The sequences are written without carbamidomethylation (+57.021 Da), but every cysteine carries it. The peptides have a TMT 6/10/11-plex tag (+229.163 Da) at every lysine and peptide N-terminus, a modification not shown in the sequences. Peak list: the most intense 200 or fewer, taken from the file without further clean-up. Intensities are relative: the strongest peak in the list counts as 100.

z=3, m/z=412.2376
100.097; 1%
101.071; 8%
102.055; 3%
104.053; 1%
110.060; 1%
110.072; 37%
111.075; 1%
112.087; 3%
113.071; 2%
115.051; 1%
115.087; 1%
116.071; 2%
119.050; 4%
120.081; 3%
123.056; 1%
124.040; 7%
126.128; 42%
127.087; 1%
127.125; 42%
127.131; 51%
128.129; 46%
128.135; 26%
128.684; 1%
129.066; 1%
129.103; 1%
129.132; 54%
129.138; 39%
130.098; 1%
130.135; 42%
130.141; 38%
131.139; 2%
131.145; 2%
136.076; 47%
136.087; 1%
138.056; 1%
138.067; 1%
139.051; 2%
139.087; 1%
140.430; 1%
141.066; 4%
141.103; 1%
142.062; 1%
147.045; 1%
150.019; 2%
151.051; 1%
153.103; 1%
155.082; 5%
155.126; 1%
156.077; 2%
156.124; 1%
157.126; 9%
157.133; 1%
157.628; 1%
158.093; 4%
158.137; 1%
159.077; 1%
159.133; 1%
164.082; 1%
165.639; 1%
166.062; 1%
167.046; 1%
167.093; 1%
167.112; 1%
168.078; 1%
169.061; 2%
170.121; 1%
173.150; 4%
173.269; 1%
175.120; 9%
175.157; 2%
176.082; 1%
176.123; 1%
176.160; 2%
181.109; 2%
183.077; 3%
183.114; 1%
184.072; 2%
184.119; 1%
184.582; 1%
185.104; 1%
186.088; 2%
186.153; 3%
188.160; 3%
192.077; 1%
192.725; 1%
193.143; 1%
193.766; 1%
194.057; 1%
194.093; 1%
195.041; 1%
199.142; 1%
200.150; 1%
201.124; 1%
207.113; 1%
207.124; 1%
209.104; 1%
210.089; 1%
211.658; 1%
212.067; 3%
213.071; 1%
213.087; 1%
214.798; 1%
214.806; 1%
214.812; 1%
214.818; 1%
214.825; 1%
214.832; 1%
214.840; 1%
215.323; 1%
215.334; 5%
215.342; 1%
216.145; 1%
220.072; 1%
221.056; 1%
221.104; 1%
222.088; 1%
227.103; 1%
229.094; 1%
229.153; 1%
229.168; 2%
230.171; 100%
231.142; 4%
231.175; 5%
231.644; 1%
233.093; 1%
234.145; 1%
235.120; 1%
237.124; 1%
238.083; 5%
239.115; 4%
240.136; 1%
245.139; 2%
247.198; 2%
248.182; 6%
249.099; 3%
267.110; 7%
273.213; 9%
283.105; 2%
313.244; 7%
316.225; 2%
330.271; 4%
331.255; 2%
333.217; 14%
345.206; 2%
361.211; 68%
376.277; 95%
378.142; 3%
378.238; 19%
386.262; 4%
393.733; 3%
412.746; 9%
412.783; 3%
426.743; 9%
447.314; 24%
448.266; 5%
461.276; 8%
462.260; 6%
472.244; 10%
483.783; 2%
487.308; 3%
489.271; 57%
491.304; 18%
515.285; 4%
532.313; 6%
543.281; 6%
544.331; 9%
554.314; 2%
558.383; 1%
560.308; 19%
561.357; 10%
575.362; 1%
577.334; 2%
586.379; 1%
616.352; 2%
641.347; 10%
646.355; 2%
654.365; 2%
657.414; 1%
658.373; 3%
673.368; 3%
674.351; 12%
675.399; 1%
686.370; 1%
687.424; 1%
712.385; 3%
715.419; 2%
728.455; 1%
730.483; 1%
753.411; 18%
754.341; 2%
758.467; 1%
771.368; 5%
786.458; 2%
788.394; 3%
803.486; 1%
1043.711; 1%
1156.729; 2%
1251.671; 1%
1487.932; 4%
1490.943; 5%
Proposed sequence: MQANNAK
Certainty: very strong, 99%
Mods: only the fixed ones; Theoretical neutral mass: 1233.6905 Da; Error: +0.4 ppm; Bond coverage: 6 of 6; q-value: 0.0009; Protein: Large ribosomal subunit protein eL29 (RPL29, P47914); Protein's organism: Homo sapiens; Neutral mass: 1233.691 Da; Order taken from the database: none
Assignments:
| m/z | ion |
|---|---|
| 376.277 | y1+ |
| 447.314 | y2+ |
| 561.357 | y3+ |
| 675.399 | y4+ |
| 361.211 | b1+ |
| 489.271 | b2+ |
| 560.308 | b3+ |
| 674.351 | b4+ |
| 788.394 | b5+ |
| 544.331 | y3-NH3+ |
| 658.373 | y4-NH3+ |
| 472.244 | b2-NH3+ |
| 543.281 | b3-NH3+ |
| 771.368 | b5-NH3+ |
| 333.217 | a1+ |
| 461.276 | a2+ |
| 532.313 | a3+ |
| 646.355 | a4+ |
| 158.093 | internal AN-CO |
| 186.088 | internal AN |
| 229.094 | internal NN |
| 101.071 | Imm-Q |
| 104.053 | Imm-M |
| 230.171 | intact tag |
| 126.128 | reporter ion |
| 127.125 | reporter ion |
| 127.131 | reporter ion |
| 128.129 | reporter ion |
| 128.135 | reporter ion |
| 129.132 | reporter ion |
| 129.138 | reporter ion |
| 130.135 | reporter ion |
| 130.141 | reporter ion |
| 131.139 | reporter ion |
| 131.145 | reporter ion |
| 231.175 | intact tag isotope |

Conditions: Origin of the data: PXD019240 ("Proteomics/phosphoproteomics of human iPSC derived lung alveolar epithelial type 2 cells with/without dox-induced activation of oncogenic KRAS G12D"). Sample: Homo sapiens. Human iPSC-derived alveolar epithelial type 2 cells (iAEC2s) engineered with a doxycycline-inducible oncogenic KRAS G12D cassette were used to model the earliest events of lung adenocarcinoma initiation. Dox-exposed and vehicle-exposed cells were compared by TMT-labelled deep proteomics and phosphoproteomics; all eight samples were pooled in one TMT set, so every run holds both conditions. Recorded for this sample: strain: iPSC line with NKX2-1 GFP and SFTPC tdTomato reporters; material: iPSC-derived alveolar epithelial type 2 cells; genotype: doxycycline-inducible KRAS G12D in AAVS1; extract: whole proteome; tmt mix: doxycycline vs vehicle. Peptides were generated by digestion with trypsin. Instrument for these spectra: Q Exactive HF-X. Processing: isotope clusters collapsed and converted to charge 1; other peaks left as measured.